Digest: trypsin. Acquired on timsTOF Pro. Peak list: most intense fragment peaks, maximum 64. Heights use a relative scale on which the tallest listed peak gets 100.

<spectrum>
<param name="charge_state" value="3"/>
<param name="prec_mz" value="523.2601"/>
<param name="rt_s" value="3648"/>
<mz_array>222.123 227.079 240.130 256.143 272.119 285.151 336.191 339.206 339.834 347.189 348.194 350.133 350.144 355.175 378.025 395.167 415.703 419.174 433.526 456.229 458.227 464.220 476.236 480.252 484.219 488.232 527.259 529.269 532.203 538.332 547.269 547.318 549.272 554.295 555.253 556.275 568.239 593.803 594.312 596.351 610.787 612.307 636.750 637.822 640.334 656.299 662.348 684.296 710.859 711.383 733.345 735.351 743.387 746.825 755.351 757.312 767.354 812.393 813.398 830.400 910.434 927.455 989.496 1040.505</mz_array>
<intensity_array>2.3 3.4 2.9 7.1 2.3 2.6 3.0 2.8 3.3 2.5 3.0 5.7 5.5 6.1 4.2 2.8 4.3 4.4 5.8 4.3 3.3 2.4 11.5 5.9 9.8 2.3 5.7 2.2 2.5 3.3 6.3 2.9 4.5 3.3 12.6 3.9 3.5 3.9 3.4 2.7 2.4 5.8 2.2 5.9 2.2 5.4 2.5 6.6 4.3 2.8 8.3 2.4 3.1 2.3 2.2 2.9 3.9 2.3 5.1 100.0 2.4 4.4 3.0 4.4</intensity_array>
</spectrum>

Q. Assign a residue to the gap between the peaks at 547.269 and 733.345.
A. Spacing 186.076 -> tryptophan (W), residue mass 186.079.

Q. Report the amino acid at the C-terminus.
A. Lysine, symbol K.

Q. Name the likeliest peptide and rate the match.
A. FFSDLKPWAEAEK
Certainty: fairly high

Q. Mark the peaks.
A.
- 347.189: y3
- 350.133: internal FSD
- 355.175: internal PWA
- 415.703: y7(2+)
- 458.227: y4-18
- 476.236: y4
- 484.219: internal PWAE
- 547.269: y5
- 555.253: internal PWAEA
- 593.803: y10(2+)
- 684.296: internal PWAEAE
- 710.859: y12(2+)
- 733.345: y6
- 812.393: y7-18
- 830.400: y7

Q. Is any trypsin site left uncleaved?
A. Zero missed sites.

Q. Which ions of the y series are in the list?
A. y3, y4, y5, y6, y7, y10 and y12.

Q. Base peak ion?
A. Identity of m/z 830.400: y7 - the last 7 residues (PWAEAEK), charge 1+.